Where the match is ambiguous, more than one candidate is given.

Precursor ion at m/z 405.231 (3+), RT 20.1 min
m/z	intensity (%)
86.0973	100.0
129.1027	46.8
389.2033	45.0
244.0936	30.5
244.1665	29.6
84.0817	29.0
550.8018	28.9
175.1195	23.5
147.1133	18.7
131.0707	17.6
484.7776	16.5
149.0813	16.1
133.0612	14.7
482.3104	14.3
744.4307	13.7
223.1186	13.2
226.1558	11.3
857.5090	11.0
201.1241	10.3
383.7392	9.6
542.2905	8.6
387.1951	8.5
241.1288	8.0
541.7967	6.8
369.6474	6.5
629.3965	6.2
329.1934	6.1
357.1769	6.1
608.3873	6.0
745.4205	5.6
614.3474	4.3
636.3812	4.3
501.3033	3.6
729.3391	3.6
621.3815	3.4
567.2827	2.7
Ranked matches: {"LDQLDKEKPK": "high"}
Elemental formula: C53H92N14O18; Bond coverage: 8 of 9; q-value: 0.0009; Order taken from the database: E7-K8
Annotated peaks: 84.0817 immonium K-NH3; 86.0973 immonium L/I; 129.1027 y1-H2O; 147.1133 y1; 201.1241 a2; 226.1558 y2-H2O; 244.0936 int. DQ; 244.1665 y2; 329.1934 y8+++; 357.1769 b3; 484.7776 y8-NH3++; 501.3033 y4; 541.7967 y9-H2O++; 542.2905 y9-NH3++; 550.8018 y9++; 567.2827 b5-H2O; 629.3965 y5; 744.4307 y6; 857.5090 y7

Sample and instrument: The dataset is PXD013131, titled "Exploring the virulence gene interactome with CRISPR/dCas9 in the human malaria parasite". Species sampled: Plasmodium falciparum 3D7. Recorded for this sample: strain: 3D7. Proteins were digested with trypsin. Mass spectrometer Q Exactive HF-X, fragmentation HCD.